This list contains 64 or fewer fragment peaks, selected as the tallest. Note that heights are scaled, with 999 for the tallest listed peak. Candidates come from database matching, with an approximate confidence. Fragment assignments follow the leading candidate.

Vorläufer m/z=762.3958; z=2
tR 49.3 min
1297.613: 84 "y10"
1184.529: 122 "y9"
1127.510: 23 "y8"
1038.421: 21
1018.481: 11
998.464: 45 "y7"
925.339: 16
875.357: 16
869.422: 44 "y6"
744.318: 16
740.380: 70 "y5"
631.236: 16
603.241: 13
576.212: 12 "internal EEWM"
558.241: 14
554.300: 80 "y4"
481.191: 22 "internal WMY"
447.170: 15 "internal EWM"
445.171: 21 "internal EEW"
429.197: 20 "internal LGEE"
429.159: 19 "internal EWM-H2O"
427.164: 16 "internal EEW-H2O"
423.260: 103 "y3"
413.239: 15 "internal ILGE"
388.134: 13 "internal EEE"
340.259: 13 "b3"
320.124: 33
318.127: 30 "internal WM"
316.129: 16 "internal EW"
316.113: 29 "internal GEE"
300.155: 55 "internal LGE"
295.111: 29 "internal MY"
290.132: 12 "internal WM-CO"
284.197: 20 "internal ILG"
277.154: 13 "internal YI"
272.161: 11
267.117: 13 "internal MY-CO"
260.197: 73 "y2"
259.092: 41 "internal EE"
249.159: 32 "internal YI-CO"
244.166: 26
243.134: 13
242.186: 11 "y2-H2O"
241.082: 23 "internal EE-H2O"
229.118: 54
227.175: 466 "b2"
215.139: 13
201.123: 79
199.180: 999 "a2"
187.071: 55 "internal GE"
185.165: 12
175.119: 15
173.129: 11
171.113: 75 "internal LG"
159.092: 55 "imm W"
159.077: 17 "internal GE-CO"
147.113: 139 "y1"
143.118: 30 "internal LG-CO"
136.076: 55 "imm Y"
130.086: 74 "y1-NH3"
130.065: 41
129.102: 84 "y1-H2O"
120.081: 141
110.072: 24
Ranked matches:
- LILGEEEWMYIK (prob. 99%)
Monoisotopic mass: 1522.7742 Da
Precursor error: +1.9 ppm
Share of listed intensity explained: 84%
Bonds covered: 10 of 11
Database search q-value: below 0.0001
Source protein: Lipoprotein (VSAL_II0788, B6ES57)
Location: 83-94
Measured neutral mass: 1522.777 Da

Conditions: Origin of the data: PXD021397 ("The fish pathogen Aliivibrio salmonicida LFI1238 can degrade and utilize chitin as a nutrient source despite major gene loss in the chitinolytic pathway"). This sample is of Aliivibrio salmonicida LFI1238 origin. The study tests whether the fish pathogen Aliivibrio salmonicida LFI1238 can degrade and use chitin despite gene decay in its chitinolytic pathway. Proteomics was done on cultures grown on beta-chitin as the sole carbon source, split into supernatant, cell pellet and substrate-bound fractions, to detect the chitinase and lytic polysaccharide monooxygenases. The enzyme used for digestion was trypsin. Spectra were acquired by HCD fragmentation; the instrument was Q Exactive.